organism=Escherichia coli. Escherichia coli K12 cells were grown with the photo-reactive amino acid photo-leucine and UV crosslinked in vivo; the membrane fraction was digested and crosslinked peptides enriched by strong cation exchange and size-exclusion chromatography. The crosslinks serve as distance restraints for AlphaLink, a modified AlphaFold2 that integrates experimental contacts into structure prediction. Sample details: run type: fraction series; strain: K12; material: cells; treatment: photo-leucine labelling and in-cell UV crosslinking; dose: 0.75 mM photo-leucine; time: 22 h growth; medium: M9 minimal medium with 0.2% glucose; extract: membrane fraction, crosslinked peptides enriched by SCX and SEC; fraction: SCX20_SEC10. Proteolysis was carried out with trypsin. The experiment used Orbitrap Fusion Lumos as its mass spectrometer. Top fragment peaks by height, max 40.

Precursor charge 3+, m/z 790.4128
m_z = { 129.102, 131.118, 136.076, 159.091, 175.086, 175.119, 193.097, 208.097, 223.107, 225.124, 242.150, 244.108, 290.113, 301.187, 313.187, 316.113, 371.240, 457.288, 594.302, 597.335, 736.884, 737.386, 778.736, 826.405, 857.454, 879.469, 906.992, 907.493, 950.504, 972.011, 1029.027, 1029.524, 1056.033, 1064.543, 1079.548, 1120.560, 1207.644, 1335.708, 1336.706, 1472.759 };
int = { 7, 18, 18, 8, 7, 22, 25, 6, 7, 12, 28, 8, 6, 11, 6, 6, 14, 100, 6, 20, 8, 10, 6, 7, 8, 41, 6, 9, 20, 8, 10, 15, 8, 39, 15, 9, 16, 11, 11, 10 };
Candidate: LQADEVQLHQKEAPGQPEPVR, near certain, 99%
Explained intensity: 57%; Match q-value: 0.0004; Protein match: LPS-assembly protein LptD (lptD, Q8XA13); Location: 82-102; Organism: Escherichia coli
Matched peaks: 175.119: y1, 225.124: b2-NH3, 242.150: b2, 313.187: b3, 316.113: internal ADE, 371.240: y3, 597.335: y5, 736.884: y13++, 737.386: y13++ isotope, 857.454: y15++, 879.469: y8, 906.992: y16++, 907.493: y16++ isotope, 950.504: y9, 1029.027: y18++, 1029.524: y18++ isotope, 1056.033: y19-NH3++, 1064.543: y19++, 1079.548: y10, 1207.644: y11, 1335.708: y12, 1336.706: y12 isotope, 1472.759: y13